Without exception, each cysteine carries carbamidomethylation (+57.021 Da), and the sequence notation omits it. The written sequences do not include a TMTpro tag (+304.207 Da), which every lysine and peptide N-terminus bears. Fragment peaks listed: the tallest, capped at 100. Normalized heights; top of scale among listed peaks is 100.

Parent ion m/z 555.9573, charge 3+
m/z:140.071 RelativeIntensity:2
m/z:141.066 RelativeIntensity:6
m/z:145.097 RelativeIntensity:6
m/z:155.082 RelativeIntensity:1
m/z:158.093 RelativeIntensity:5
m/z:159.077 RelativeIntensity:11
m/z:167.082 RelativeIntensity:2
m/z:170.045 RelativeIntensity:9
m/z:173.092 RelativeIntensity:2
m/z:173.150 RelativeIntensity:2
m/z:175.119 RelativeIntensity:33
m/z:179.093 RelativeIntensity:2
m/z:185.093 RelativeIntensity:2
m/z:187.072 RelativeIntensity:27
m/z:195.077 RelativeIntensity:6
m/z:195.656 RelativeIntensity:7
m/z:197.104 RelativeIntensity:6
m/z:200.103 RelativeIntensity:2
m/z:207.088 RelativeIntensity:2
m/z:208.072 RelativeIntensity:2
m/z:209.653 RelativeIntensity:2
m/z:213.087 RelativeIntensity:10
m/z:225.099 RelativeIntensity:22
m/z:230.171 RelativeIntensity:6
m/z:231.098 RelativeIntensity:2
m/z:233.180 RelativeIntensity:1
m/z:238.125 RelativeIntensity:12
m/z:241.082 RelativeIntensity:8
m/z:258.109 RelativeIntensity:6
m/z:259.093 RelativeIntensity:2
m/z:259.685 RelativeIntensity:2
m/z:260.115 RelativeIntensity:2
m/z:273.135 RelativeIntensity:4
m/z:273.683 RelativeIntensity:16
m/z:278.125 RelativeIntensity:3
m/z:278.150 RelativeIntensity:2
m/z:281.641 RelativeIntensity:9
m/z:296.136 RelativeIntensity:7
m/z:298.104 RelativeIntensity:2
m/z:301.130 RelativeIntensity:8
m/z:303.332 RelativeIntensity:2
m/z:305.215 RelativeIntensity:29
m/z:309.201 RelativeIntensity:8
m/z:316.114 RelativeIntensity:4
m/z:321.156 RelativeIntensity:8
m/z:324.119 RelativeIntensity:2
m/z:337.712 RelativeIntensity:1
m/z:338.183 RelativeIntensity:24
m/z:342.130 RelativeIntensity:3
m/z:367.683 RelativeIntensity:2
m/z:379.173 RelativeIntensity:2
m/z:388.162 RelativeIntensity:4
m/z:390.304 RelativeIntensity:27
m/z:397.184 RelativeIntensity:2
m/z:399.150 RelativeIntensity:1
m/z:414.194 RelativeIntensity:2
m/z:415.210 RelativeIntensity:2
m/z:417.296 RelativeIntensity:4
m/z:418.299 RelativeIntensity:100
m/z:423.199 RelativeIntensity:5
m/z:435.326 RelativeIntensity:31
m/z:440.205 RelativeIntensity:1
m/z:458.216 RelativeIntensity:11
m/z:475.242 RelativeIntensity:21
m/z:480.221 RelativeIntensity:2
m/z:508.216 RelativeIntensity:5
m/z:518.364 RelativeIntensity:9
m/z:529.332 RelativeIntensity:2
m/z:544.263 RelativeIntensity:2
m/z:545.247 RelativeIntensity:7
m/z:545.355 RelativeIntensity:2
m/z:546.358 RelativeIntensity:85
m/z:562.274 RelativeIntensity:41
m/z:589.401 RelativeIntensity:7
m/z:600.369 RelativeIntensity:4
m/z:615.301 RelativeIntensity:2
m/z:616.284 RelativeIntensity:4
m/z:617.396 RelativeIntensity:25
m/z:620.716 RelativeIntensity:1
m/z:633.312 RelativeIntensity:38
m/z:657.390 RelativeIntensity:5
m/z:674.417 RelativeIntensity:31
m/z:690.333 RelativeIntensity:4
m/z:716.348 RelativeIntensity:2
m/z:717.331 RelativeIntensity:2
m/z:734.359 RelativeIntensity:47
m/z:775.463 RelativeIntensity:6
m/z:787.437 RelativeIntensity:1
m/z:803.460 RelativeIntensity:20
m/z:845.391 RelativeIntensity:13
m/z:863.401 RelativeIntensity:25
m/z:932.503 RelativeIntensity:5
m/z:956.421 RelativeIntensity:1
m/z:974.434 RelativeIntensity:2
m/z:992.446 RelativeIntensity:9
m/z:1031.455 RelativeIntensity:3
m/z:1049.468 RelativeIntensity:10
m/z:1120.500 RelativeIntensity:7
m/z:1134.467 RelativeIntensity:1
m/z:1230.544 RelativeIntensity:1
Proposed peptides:
1) LQAGEETASHYR	near certain, 99%
Mods: only the fixed ones | Elemental formula: C65[13C]7H113N19[15N]2O24 | Calculated monoisotopic mass: 1664.8443 Da | Protein: Neurochondrin (Ncdn, O35095) | Protein positions: 707-718 | Measured neutral mass: 1664.850 Da | Residues whose order the peaks leave open: none
Ion assignments:
141.066 int(AS-H2O)
145.097 int(TA-CO)
155.082 int(TA-H2O)
158.093 y1-NH3+
159.077 int(AS)
173.092 int(TA)
175.119 y1+
187.072 int(GE)
197.104 int(SH-CO)
200.103 int(QA)
207.088 int(SH-H2O)
213.087 int(ET-H2O)
225.099 int(SH)
231.098 int(ET)
238.125 y3++
241.082 int(EE-H2O)
258.109 int(AGE)
259.093 int(EE)
273.135 int(HY-CO)
278.125 int(ASH-H2O)
281.641 y4++
296.136 int(ASH)
298.104 int(GEE-H2O)
301.130 int(HY)
305.215 intact tag
316.114 int(GEE)
321.156 y2-NH3+
338.183 y2+
367.683 y6++
388.162 int(SHY)
390.304 a1+
397.184 int(TASH)
418.299 b1+
423.199 y7-H2O++
458.216 y3-NH3+
475.242 y3+
518.364 a2+
529.332 b2-NH3+
544.263 y4-H2O+
545.247 y4-NH3+
546.358 b2+
562.274 y4+
589.401 a3+
600.369 b3-NH3+
615.301 y5-H2O+
616.284 y5-NH3+
617.396 b3+
633.312 y5+
657.390 b4-NH3+
674.417 b4+
716.348 y6-H2O+
717.331 y6-NH3+
734.359 y6+
775.463 a5+
803.460 b5+
845.391 y7-H2O+
863.401 y7+
932.503 b6+
974.434 y8-H2O+
992.446 y8+
1031.455 y9-H2O+
1049.468 y9+
1120.500 y10+
1230.544 y11-H2O+

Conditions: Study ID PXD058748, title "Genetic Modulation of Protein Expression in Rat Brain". Sampled organism(s): Rattus norvegicus. The sample: material: whole brain. Digestion of the proteins employed trypsin. Fragmentation was carried out by HCD, with Orbitrap Fusion as the instrument.